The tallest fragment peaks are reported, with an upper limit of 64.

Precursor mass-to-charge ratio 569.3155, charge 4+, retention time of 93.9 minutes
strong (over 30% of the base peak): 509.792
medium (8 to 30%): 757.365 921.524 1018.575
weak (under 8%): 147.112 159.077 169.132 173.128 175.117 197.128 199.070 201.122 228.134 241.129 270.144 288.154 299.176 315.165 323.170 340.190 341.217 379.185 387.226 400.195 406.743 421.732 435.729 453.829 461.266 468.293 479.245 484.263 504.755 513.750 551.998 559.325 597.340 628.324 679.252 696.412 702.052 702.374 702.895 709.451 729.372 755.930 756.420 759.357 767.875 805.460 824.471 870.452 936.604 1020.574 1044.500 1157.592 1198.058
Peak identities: 509.792 -> y_9++, 1018.575 -> y_9, 757.365 -> b_6, 921.524 -> y_8, 461.266 -> y_8++, 870.452 -> b_7, 379.185 -> b_6++, 435.729 -> b_7++, 559.325 -> y_10++, 341.217 -> internal-QVL, 201.122 -> internal-LS, 288.154 -> internal-LSS, 628.324 -> b_5, 270.144 -> internal-LSS-H2O, 173.128 -> internal-LS-CO, 484.263 -> y_4, 241.129 -> b_2-NH3, 468.293 -> b_4, 597.340 -> y_5, 729.372 -> a_6, 696.412 -> y_6, 175.117 -> y_1, 1044.500 -> b_9, 513.750 -> b_9-H2O++, 702.895 -> y_13++, 1157.592 -> b_10, 197.128 -> internal-VP, 323.170 -> internal-PPQ, 228.134 -> internal-QV, 479.245 -> b_8++, 299.176 -> y_5++, 824.471 -> y_7, 169.132 -> internal-VP-CO
Candidate: TRPLC[Carbamidomethyl]ELSSLVPPQVLATHR
Probability: 0.99
Chemical formula: C99H168N30O29S
Matched intensity: 83%
Backbone bonds with an ion: 14 of 19

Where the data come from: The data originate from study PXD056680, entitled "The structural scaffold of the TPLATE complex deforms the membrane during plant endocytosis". Sample source (organism): Arabidopsis thaliana. The study determines the structure and flexibility of the plant TPLATE endocytic complex by integrative structural approaches including crosslinking mass spectrometry. Protein cleavage by trypsin.